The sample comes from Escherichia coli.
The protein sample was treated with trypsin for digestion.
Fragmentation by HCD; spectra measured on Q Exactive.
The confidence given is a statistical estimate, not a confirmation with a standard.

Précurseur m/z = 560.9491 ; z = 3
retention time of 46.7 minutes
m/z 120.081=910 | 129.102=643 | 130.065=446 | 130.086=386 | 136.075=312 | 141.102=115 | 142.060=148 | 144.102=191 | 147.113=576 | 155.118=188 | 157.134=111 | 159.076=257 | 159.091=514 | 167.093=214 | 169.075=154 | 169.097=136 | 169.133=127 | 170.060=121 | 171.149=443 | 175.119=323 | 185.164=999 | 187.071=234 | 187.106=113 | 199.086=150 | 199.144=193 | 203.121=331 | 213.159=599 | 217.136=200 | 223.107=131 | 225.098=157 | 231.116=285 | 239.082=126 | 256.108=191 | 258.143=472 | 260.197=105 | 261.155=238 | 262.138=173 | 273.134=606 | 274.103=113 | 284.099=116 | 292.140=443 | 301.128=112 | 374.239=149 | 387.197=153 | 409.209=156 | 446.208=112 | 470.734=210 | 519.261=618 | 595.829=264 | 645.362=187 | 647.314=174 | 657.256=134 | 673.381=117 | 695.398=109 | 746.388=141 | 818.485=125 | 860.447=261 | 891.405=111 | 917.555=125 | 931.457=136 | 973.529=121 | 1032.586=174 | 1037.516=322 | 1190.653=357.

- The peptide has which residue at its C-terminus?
  Lysine (K).

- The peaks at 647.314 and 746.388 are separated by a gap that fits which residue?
  The residue matching the gap of 99.074 is valine (V), residue mass 99.068.

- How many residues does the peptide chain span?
  It has 13 residues.

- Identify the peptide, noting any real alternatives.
  1. NWVMIPH[+57.0215]VTHFDK (0.90)

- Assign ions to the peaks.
  120.08 [imm(F)], 129.10 [y1-H2O], 519.26 [y8++], 273.13 [a2], 147.11 [y1], 159.09 [imm(W)], 130.09 [y1-NH3], 1037.52 [y8], 470.73 [y7++], 647.31 [y5], 262.14 [y2], 409.21 [y3], 746.39 [y6], 284.10 [b2-NH3], 301.13 [b2]